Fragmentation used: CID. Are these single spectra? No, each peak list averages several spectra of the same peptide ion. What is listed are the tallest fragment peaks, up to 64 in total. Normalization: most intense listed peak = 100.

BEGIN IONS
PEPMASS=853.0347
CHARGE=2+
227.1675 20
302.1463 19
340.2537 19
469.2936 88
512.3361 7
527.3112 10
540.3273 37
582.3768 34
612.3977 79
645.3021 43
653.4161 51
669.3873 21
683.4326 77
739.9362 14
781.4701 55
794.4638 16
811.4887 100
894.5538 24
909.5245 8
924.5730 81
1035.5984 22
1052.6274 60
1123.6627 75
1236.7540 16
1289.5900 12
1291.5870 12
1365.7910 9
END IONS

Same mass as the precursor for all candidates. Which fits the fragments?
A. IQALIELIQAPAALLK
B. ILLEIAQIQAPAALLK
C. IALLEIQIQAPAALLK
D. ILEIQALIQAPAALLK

Option B: ILLEIAQIQAPAALLK.

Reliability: 0.99
Annotation:
m/z 612.40: y6
m/z 683.43: y7
m/z 811.49: y8
m/z 924.57: y9
m/z 1052.63: y10
m/z 1123.66: y11
m/z 1236.75: y12
m/z 1365.79: y13
m/z 739.94: y14 2+
m/z 340.25: b3
m/z 469.29: b4
m/z 582.38: b5
m/z 653.42: b6
m/z 781.47: b7
m/z 894.55: b8
m/z 794.46: y8-NH3
m/z 1035.60: y10-NH3
m/z 227.17: internal-LL